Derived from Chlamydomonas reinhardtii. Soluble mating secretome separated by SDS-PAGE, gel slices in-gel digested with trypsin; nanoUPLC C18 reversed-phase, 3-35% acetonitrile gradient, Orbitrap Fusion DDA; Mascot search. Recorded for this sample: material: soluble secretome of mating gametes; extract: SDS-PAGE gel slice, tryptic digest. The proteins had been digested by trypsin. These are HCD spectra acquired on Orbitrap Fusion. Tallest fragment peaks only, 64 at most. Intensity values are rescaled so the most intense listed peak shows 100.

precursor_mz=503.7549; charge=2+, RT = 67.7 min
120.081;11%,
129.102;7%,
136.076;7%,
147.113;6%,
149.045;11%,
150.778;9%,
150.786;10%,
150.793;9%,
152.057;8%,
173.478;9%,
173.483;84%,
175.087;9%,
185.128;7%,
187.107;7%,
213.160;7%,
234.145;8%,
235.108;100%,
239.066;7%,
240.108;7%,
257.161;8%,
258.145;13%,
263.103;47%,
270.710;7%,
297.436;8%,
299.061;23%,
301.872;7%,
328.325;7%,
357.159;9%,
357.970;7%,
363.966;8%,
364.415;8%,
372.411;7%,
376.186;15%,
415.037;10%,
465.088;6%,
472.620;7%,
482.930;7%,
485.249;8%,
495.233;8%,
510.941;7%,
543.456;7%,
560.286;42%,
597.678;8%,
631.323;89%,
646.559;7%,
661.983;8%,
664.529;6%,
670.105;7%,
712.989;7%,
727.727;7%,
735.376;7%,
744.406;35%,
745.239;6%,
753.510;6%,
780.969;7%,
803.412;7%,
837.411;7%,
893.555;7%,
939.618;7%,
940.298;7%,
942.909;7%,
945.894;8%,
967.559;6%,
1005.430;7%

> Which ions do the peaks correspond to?
| m/z | ion |
|---|---|
| 147.11 | y1 +K |
| 560.29 | y5 |
| 631.32 | y6 +A |
| 744.41 | y7 +L |
| 263.10 | b2 +DF |
| 376.19 | b3 +L |
| 129.10 | y1-H2O |
| 257.16 | y2-H2O |
| 258.15 | y2-NH3 |
| 235.11 | a2 |
| 185.13 | int(LA) |
| 357.16 | int(PMQ) |
| 120.08 | imm. F |

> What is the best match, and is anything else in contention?
DFLAGPMQK
Estimated confidence: 99%

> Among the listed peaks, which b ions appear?
b2 and b3.

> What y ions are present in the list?
y1, y5, y6 and y7.